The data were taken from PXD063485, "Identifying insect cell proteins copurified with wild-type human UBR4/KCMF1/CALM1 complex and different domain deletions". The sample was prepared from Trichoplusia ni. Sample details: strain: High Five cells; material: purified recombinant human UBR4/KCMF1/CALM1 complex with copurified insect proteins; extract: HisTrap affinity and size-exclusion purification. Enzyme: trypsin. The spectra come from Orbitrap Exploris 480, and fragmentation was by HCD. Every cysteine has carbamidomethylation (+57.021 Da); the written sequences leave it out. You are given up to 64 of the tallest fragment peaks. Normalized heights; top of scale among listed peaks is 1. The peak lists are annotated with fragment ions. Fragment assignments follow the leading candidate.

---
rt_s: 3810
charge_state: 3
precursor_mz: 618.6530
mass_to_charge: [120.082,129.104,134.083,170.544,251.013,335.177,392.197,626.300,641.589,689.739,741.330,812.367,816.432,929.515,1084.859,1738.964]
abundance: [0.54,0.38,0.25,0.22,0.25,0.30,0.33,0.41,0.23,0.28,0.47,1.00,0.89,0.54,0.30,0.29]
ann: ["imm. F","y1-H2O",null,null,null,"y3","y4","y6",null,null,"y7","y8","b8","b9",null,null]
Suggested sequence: FKGPTVADLLADSFGMGK (0.90)
Modifications: none | Elemental formula: C84H132N20O25S | Monoisotopic mass: 1852.9393 Da | Mass error: -1.2 ppm | Share of listed intensity explained: 73% | Backbone bonds with an ion: 7 of 17 | Protein match: LOW QUALITY PROTEIN: baculoviral IAP repeat-containing protein 6-like (LOC113492500, A0A7E5VBV7) | Location: 2188-2205 | Taxon: Trichoplusia ni | Stretches of unproven order: F1-D8, S13-F14, M16-K18